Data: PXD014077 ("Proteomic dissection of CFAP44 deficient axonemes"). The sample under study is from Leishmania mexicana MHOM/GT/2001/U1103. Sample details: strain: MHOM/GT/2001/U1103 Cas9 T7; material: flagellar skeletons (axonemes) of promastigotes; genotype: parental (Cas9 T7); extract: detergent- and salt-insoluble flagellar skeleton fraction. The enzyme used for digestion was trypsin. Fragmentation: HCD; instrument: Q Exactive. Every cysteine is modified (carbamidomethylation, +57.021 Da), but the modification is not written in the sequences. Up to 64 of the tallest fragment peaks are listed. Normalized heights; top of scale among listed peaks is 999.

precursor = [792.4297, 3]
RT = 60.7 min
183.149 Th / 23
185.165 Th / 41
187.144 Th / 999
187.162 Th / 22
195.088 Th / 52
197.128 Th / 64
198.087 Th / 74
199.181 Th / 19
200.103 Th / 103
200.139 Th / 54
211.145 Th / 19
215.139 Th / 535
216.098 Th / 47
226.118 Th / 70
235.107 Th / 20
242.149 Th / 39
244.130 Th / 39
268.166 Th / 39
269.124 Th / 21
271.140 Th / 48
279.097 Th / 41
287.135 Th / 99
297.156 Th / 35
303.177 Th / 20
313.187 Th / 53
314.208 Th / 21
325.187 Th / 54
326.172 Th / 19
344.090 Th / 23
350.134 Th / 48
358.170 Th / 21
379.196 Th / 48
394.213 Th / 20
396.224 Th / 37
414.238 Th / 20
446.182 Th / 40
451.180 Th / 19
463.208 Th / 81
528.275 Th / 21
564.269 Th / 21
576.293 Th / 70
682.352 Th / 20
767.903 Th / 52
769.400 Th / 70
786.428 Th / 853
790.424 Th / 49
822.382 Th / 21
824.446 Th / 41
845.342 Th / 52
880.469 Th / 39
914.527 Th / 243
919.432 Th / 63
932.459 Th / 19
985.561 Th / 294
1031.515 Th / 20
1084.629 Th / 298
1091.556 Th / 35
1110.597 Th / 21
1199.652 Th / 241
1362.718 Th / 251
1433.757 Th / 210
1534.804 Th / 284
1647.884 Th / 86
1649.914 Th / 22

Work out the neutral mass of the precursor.
(m/z − 1.00728) × 3 = 2374.267 Da.

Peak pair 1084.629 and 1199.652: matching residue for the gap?
They sit 115.023 apart, and that matches aspartate (D) (residue mass 115.027).

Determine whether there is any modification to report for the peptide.
Negative.

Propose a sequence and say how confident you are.
TLVGSAAQLTAYDVAKPIICQR (prob. 0.99)

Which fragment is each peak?
303.177: y2+, 463.208: y3+, 576.293: y4+, 786.428: y6+, 914.527: y7+, 985.561: y8+, 1084.629: y9+, 1199.652: y10+, 1362.718: y11+, 1433.757: y12+, 1534.804: y13+, 767.903: y13++, 1647.884: y14+, 824.446: y14++, 215.139: b2+, 314.208: b3+, 446.182: y3-NH3+, 769.400: y6-NH3+, 197.128: b2-H2O+, 187.144: a2+, 183.149: int. PI-CO, 198.087: int. GSA-H2O, 200.103: int. AQ, 200.139: int. AK, 211.145: int. PI, 216.098: int. GSA, 226.118: int. VGS-H2O, 235.107: int. AY, 242.149: int. QL, 244.130: int. VGS, 271.140: int. AAQ, 279.097: int. YD, 287.135: int. GSAA, 313.187: int. AQL, 350.134: int. AYD, 358.170: int. SAAQ, 414.238: int. AQLT, 451.180: int. TAYD

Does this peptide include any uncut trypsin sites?
Missed cleavages: none.

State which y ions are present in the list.
y2, y3, y4, y6, y7, y8, y9, y10, y11, y12, y13 and y14.

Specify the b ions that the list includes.
b2 and b3.